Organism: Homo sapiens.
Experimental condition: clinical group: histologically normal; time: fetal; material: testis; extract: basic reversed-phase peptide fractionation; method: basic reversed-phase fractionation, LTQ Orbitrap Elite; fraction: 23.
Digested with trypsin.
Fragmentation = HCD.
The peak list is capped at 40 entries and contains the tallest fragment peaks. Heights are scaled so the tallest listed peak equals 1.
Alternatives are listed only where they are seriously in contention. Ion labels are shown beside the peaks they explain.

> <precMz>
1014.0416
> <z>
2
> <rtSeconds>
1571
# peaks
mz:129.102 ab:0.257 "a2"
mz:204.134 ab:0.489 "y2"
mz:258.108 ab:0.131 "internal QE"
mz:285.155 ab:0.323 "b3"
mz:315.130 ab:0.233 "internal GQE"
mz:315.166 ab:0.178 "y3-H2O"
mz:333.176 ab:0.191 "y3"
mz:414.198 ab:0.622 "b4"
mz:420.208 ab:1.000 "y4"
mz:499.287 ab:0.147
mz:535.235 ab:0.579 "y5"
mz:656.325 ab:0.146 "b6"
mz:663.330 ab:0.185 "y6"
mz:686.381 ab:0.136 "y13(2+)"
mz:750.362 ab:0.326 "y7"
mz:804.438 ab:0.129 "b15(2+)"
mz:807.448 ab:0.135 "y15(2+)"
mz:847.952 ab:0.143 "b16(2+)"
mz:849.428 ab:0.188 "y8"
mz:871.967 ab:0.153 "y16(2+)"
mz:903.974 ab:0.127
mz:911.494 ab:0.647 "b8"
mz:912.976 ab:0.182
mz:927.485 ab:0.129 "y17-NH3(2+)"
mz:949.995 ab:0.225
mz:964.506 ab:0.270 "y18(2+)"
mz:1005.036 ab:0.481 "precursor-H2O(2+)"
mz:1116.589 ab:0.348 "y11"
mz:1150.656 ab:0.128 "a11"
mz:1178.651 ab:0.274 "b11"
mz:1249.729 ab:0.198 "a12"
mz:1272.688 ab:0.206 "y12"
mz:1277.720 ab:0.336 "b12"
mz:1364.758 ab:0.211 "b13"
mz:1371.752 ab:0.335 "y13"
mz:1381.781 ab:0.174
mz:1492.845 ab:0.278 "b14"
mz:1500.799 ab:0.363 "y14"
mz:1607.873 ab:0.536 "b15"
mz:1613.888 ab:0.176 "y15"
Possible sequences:
- VGQEIEVRPGIVSKDSEGK (prob. 99%)
Mods: none | Chemical formula: C86H147N25O31 | Intensity explained: 92% | Bond coverage: 14 of 18 | Species: Homo sapiens | Order not fixed by the main ion series: G2-Q3, P9-I11, G18-K19